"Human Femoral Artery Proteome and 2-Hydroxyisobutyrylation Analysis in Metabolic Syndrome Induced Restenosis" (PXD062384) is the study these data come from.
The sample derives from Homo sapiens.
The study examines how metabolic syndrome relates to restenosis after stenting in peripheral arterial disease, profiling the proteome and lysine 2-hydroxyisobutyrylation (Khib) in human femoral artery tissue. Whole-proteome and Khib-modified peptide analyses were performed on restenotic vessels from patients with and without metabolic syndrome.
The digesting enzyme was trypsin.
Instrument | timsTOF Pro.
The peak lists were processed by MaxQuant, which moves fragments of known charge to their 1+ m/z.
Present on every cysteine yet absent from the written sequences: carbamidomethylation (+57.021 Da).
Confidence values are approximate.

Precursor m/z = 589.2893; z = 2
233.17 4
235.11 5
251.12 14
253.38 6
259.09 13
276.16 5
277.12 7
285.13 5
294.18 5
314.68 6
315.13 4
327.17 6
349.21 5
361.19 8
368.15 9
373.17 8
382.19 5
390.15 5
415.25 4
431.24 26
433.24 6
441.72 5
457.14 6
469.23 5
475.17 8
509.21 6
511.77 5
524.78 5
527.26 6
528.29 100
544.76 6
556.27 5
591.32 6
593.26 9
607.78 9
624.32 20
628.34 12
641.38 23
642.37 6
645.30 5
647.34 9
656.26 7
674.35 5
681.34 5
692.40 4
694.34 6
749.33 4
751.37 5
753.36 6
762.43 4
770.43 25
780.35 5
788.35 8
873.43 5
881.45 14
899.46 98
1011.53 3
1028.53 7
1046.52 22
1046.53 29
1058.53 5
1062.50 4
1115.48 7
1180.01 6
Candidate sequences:
  MFEELPHFK, 99%
Elemental formula: C56H80N12O14S | Error: +0.2 ppm | Intensity explained: 54% | Bonds covered: 7 of 8 | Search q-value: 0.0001 | Source protein: Chordin-like protein 1 (CHRDL1, Q9BU40) | Location: 398-406 | Taxon: Homo sapiens | Precursor neutral mass: 1176.564 Da | Stretches of unproven order: F8-K9
Peak annotations:
233.17 4 none
235.11 5 none
251.12 14 a2
253.38 6 none
259.09 13 int EE
276.16 5 none
277.12 7 none
285.13 5 none
294.18 5 y2
314.68 6 none
315.13 4 none
327.17 6 none
349.21 5 none
361.19 8 none
368.15 9 none
373.17 8 none
382.19 5 int PHF
390.15 5 b3-H2O
415.25 4 none
431.24 26 y3
433.24 6 none
441.72 5 y7-NH3²⁺
457.14 6 none
469.23 5 int EELP
475.17 8 none
509.21 6 none
511.77 5 none
524.78 5 none
527.26 6 none
528.29 100 y4
544.76 6 none
556.27 5 none
591.32 6 none
593.26 9 none
607.78 9 none
624.32 20 none
628.34 12 none
641.38 23 y5
642.37 6 none
645.30 5 none
647.34 9 none
656.26 7 none
674.35 5 none
681.34 5 none
692.40 4 none
694.34 6 none
749.33 4 none
751.37 5 none
753.36 6 none
762.43 4 none
770.43 25 y6
780.35 5 none
788.35 8 none
873.43 5 none
881.45 14 y7-H2O
899.46 98 y7
1011.53 3 none
1028.53 7 y8-H2O
1046.52 22 none
1046.53 29 y8
1058.53 5 none
1062.50 4 none
1115.48 7 none
1180.01 6 none